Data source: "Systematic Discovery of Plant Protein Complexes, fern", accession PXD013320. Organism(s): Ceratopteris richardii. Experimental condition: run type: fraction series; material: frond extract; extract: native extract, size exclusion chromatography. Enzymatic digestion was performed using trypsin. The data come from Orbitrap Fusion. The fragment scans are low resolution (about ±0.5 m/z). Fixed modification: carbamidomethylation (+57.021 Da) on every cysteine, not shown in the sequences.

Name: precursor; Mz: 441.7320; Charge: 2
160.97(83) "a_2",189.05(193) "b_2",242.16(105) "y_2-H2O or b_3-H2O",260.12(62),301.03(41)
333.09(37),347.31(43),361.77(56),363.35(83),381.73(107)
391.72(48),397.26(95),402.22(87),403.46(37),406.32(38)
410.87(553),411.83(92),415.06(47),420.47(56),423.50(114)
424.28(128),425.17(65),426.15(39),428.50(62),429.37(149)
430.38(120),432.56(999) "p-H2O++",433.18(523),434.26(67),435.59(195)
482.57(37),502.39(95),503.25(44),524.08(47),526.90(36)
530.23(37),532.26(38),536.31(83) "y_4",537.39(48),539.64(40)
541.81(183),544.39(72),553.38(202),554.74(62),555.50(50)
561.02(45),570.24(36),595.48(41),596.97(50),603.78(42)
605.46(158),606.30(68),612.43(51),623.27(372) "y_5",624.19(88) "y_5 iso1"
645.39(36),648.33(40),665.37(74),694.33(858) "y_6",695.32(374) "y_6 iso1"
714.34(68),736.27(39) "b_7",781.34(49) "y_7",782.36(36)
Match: TSASFEIK (0.99)
Mods: none
Precursor error: -0.0 ppm
Intensity explained: 41%
Bonds covered: 5 of 7
Source protein: Plastid lipid-associated protein/fibrillin conserved domain-containing protein (KP509_17G059600, A0A8T2SWK8)
Observed mass: 881.449 Da